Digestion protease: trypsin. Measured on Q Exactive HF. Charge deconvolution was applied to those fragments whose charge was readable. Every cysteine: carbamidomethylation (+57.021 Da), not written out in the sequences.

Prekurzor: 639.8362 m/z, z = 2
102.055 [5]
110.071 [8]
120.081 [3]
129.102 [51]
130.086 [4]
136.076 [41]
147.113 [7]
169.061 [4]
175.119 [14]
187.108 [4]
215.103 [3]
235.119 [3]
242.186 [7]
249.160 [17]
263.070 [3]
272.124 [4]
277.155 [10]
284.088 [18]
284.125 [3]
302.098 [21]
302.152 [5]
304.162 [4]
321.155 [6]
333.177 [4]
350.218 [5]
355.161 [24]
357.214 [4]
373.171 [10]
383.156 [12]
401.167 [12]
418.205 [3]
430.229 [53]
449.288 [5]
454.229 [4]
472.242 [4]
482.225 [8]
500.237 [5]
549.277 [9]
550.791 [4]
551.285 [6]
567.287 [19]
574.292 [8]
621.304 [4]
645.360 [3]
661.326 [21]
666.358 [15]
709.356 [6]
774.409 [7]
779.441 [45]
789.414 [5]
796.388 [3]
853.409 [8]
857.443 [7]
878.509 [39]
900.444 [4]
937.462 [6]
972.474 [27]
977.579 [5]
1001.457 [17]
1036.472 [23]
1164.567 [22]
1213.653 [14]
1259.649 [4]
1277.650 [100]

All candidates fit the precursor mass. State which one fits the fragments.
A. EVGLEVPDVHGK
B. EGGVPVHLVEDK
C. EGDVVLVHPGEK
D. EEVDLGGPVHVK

Option C.

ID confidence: almost certain
Fragment assignments: 102.055 (a1) | 110.071 (H immonium) | 129.102 (y1-H2O) | 130.086 (y1-NH3) | 147.113 (y1) | 169.061 (b2-H2O) | 272.124 (int(GDV)) | 284.088 (b3-H2O) | 284.125 (int(PGE)) | 302.098 (b3) | 333.177 (y3) | 350.218 (int(LVH)) | 373.171 (a4) | 383.156 (b4-H2O) | 401.167 (b4) | 430.229 (y4) | 449.288 (int(VLVH)) | 472.242 (a5) | 482.225 (b5-H2O) | 500.237 (b5) | 549.277 (y5-H2O) | 567.287 (y5) | 666.358 (y6) | 779.441 (y7) | 878.509 (y8) | 977.579 (y9)